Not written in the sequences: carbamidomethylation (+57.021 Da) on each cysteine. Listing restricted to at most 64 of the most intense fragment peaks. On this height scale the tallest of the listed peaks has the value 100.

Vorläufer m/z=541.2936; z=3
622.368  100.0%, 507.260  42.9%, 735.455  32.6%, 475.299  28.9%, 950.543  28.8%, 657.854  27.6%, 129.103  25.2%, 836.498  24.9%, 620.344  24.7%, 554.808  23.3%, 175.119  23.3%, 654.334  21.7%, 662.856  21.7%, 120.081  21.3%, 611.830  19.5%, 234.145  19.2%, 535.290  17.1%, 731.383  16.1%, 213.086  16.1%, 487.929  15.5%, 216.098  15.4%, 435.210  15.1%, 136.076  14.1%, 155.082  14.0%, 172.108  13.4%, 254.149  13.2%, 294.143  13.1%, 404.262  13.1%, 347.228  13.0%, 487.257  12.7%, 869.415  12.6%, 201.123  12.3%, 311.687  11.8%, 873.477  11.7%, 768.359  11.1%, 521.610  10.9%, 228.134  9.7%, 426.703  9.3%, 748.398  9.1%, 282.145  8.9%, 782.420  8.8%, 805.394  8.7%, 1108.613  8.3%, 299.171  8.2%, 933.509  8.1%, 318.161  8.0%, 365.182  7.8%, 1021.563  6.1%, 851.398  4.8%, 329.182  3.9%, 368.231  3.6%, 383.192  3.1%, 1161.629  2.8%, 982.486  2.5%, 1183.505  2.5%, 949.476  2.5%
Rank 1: QAVTNSANTLFATKR (98%)
Modified residues: none
Molecular formula: C69H116N22O23
Monoisotopic mass: 1620.8584 Da
Precursor mass error: +0.4 ppm
Matched intensity: 52%
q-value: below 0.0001
Protein's organism: Caenorhabditis elegans
Measured neutral mass: 1620.859 Da
Residues the ladder does not order: Q1-V3, S6-A7, T13-K14
Ion assignments:
622.368  100.0% = y5, 507.260  42.9% = ?, 735.455  32.6% = y6, 475.299  28.9% = y4, 950.543  28.8% = y8, 657.854  27.6% = ?, 129.103  25.2% = ?, 836.498  24.9% = y7, 620.344  24.7% = ?, 554.808  23.3% = y10(2+), 175.119  23.3% = y1, 654.334  21.7% = ?, 662.856  21.7% = ?, 120.081  21.3% = imm F, 611.830  19.5% = y11(2+), 234.145  19.2% = ?, 535.290  17.1% = precursor-H2O(3+), 731.383  16.1% = ?, 213.086  16.1% = ?, 487.929  15.5% = ?, 216.098  15.4% = int(TN), 435.210  15.1% = ?, 136.076  14.1% = ?, 155.082  14.0% = ?, 172.108  13.4% = a2, 254.149  13.2% = ?, 294.143  13.1% = ?, 404.262  13.1% = y3, 347.228  13.0% = ?, 487.257  12.7% = ?, 869.415  12.6% = b9-H2O, 201.123  12.3% = int(VT), 311.687  11.8% = y5(2+), 873.477  11.7% = ?, 768.359  11.1% = b8-H2O, 521.610  10.9% = ?, 228.134  9.7% = ?, 426.703  9.3% = ?, 748.398  9.1% = ?, 282.145  8.9% = b3-NH3, 782.420  8.8% = ?, 805.394  8.7% = ?, 1108.613  8.3% = y10, 299.171  8.2% = b3, 933.509  8.1% = y8-NH3, 318.161  8.0% = ?, 365.182  7.8% = ?, 1021.563  6.1% = ?, 851.398  4.8% = ?, 329.182  3.9% = int(NTL), 368.231  3.6% = y6(2+), 383.192  3.1% = b4-NH3, 1161.629  2.8% = ?, 982.486  2.5% = b10-H2O, 1183.505  2.5% = ?, 949.476  2.5% = ?

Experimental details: Sample origin: Caenorhabditis elegans. The sample: material: whole worms; extract: tryptic digest of worm lysate. The protease here was trypsin. Tandem mass spectra were obtained on Q Exactive.